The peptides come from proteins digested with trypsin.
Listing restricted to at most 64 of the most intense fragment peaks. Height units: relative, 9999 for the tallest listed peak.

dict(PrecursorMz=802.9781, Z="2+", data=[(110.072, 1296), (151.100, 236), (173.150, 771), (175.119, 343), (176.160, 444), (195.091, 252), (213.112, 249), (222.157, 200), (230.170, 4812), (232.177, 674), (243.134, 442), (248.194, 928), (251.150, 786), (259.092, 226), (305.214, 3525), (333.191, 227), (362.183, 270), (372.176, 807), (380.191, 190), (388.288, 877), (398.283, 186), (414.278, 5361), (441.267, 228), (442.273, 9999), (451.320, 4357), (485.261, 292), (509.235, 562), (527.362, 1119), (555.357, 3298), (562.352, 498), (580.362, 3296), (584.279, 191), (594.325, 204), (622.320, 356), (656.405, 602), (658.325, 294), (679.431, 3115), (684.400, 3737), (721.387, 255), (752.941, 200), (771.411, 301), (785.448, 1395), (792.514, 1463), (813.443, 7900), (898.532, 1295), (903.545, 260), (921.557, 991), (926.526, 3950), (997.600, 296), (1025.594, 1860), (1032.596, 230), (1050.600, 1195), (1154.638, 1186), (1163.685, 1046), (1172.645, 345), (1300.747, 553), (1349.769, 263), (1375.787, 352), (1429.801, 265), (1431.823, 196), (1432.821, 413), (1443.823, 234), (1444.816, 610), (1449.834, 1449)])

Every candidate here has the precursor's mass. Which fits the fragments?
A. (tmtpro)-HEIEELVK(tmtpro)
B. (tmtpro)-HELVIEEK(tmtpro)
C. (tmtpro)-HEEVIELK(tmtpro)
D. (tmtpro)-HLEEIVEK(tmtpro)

Result: D, (tmtpro)-HLEEIVEK(tmtpro). Count the b and y ions that match: 8 for A, 8 for B, 4 for C and 14 for D.

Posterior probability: 0.99
Annotation: y1 +K(tmtpro) at 451.320 | y2 +E at 580.362 | y3 +V at 679.431 | y4 +I at 792.514 | y5 +E at 921.557 | y6 +E at 1050.600 | y7 +L at 1163.685 | b1 +(tmtpro)-H at 442.273 | b2 +L at 555.357 | b3 +E at 684.400 | b4 +E at 813.443 | b5 +I at 926.526 | b6 +V at 1025.594 | b7 +E at 1154.638 | y2-18 at 562.352 | y5-18 at 903.545 | y6-18 at 1032.596 | a1 at 414.278 | a2 at 527.362 | a3 at 656.405 | a4 at 785.448 | a5 at 898.532 | a6 at 997.600 | int. LE at 243.134 | int. EE at 259.092 | int. LEE at 372.176 | int. LEEI at 485.261 | immonium H at 110.072 | whole tag at 305.214